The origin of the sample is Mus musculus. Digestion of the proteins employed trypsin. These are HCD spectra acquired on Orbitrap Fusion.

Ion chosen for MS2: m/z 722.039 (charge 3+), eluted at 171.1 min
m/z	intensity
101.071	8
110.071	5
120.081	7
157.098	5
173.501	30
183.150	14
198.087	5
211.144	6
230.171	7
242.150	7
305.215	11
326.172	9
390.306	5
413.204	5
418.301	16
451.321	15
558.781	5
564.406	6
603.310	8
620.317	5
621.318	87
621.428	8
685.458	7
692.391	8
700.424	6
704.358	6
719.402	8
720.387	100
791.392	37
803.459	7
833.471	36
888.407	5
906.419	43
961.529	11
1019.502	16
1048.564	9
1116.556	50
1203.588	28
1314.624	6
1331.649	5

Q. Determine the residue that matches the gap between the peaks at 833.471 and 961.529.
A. The gap equals 128.058 and corresponds to glutamine (Q), which has a residue mass of 128.059.

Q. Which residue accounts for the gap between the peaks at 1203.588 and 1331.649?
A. Gap 128.061: glutamine (Q), residue mass 128.059.

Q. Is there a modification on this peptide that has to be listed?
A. Yes, the peptide bears a TMTpro tag on the N-terminus.

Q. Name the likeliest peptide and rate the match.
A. [TMTpro]-NSDVLQSPLDSTARDEL
Reliability: near certain, 99%

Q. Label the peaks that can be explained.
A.
720.387,b4
621.318,b3
1116.556,y10
906.419,y8
791.392,y7
833.471,b5
1203.588,y11
1019.502,y9
183.150,int. PL-CO
961.529,b6
305.215,cleaved tag
1048.564,b7
326.172,int. PLD
101.071,imm Q
603.310,y5
692.391,a4
242.150,int. LQ
704.358,y6
211.144,int. PL
1314.624,y12-NH3
558.781,y10 2+
888.407,y8-H2O
1331.649,y12
413.204,int. SPLD

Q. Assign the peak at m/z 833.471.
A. m/z 833.471 represents b5, namely the first 5 residues (NSDVL), charge 1+.

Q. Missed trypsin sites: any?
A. 1 (after R14).

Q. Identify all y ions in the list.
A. y5, y6, y7, y8, y9, y10, y11 and y12.